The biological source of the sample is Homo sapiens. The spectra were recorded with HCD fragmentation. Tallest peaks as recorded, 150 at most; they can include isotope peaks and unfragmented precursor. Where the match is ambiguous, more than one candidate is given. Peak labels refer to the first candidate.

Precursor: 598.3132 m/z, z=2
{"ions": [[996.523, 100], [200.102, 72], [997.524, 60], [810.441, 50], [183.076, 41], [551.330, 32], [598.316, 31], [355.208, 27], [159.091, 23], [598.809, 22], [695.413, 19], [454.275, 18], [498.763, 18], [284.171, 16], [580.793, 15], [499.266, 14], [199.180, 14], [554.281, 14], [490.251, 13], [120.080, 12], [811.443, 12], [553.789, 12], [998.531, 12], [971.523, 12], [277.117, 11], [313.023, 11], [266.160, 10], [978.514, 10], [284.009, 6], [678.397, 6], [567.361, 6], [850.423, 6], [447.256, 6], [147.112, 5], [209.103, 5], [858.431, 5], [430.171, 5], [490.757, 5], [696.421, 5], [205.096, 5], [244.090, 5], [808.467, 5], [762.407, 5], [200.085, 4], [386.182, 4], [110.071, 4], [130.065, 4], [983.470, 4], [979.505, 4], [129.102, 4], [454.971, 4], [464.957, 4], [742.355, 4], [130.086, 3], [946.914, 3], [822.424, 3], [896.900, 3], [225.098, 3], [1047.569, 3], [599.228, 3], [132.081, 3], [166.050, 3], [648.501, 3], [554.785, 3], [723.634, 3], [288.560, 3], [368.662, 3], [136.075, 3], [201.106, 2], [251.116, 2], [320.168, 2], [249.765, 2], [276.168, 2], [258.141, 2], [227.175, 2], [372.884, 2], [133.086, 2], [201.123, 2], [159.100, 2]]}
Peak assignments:
m/z 996.523: y8
m/z 200.102: b2
m/z 997.524: y8 13C
m/z 810.441: y7
m/z 183.076: b2-NH3
m/z 598.316: parent++
m/z 355.208: y3
m/z 159.091: W immonium
m/z 695.413: y6
m/z 454.275: y4
m/z 498.763: y8++
m/z 284.171: y2
m/z 499.266: y8++ 13C
m/z 554.281: y9-NH3++
m/z 490.251: y8-NH3++
m/z 811.443: y7 13C
m/z 553.789: y9-H2O++
m/z 998.531: y8 13C2
m/z 266.160: y2-H2O
m/z 978.514: y8-H2O
m/z 678.397: y6-NH3
m/z 567.361: y5
m/z 147.112: y1
m/z 209.103: int AH
m/z 430.171: int QWD
m/z 490.757: y8-NH3++ 13C
m/z 696.421: y6 13C
m/z 244.090: int DQ
m/z 386.182: b3
m/z 110.071: H immonium
m/z 129.102: y1-H2O
m/z 742.355: b6
m/z 130.086: y1-NH3
m/z 554.785: y9-NH3++ 13C
m/z 201.106: b2 13C
Peptide call: AQWDQLVAHK [99%]
Formula: C54H82N16O15 | Theoretical neutral mass: 1194.6146 Da | Error: -2.3 ppm | Share of listed intensity explained: 72% | Observed mass: 1194.612 Da | Order not shown by the fragments: A1-Q2